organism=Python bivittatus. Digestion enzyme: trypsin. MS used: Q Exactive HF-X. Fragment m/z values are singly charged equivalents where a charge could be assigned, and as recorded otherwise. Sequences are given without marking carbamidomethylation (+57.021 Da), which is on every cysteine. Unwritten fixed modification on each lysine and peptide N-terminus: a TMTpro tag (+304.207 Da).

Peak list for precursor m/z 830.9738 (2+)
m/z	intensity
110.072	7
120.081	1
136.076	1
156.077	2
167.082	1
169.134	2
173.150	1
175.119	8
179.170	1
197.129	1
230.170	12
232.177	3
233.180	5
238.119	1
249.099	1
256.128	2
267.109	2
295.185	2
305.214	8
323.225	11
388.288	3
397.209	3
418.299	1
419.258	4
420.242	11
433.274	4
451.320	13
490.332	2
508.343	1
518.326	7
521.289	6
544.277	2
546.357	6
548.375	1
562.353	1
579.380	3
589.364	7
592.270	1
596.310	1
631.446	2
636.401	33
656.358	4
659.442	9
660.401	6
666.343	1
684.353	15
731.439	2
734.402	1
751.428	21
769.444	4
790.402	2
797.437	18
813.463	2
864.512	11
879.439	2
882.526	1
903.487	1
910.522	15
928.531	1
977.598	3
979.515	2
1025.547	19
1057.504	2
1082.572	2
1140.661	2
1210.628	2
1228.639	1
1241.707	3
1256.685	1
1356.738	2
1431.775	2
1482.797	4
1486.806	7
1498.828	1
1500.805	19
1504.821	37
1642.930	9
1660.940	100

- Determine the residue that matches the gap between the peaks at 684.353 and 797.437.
  gap=113.084; residue=leucine or isoleucine (L/I); residue mass=113.084

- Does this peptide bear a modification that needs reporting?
  Yes. Modification(s): deamidation on N6.

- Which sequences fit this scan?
  DTYILN[+0.9840]GQK
Posterior probability: 0.99

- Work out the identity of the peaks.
  Imm-Y 136.076
cleaved tag 305.214
b1 420.242
y1 451.320
b2 521.289
y2-NH3 562.353
y2 579.380
y3 636.401
a3 656.358
b3-H2O 666.343
b3 684.353
y4-NH3 734.402
y4 751.428
a4 769.444
b4 797.437
y5 864.512
a5 882.526
b5 910.522
y6 977.598
b6 1025.547
b7 1082.572
y7 1140.661
b8 1210.628
y8 1241.707
precursor 1660.940

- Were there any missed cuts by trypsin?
  No missed sites.

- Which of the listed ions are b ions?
  b1, b2, b3, b4, b5, b6, b7 and b8.

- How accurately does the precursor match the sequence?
  Theory gives m/z 830.9737; the error is then +0.1 ppm.